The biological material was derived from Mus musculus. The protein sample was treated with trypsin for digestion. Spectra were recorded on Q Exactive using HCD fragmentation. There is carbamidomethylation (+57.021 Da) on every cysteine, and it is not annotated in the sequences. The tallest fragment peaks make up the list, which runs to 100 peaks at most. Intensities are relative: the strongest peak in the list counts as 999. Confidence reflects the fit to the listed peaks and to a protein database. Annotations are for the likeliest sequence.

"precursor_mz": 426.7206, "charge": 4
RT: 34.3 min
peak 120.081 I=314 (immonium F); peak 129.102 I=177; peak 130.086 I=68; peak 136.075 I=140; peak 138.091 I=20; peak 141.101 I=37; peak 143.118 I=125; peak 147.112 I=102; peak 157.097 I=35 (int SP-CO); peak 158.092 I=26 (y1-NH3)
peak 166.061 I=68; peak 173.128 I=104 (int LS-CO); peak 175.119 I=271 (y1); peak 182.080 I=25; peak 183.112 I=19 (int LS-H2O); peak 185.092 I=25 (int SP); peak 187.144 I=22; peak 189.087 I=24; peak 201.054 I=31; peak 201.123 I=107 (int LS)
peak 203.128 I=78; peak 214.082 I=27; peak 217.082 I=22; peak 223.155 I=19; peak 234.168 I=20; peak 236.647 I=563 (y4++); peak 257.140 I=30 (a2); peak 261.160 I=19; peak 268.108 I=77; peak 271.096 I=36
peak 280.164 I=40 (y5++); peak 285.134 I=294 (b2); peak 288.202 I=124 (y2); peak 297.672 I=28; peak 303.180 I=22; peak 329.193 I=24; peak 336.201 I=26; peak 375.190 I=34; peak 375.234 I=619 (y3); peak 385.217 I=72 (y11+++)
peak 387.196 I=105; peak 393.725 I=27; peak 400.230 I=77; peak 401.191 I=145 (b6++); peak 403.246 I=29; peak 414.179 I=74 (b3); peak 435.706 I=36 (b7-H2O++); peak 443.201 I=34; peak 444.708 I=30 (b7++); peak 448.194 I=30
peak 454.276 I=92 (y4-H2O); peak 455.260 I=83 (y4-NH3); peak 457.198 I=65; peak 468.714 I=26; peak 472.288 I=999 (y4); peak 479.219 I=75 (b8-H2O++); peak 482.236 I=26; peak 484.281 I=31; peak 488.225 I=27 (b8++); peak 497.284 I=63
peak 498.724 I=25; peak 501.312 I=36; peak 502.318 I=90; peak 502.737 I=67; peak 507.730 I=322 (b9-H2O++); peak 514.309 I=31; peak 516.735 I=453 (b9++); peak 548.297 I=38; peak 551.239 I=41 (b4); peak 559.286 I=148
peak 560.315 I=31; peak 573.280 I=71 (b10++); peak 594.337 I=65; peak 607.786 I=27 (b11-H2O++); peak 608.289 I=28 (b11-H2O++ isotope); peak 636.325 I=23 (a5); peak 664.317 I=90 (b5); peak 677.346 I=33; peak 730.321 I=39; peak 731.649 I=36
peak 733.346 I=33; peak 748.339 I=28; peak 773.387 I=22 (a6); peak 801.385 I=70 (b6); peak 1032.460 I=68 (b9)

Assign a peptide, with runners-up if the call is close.
FHEHIHSSGLSPSLR
Confidence: very high, 99%

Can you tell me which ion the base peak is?
The signal at m/z 472.288 is annotated y4: the last 4 residues (PSLR), charge 1+.

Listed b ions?
b2, b3, b4, b5, b6, b7, b8, b9 and b10.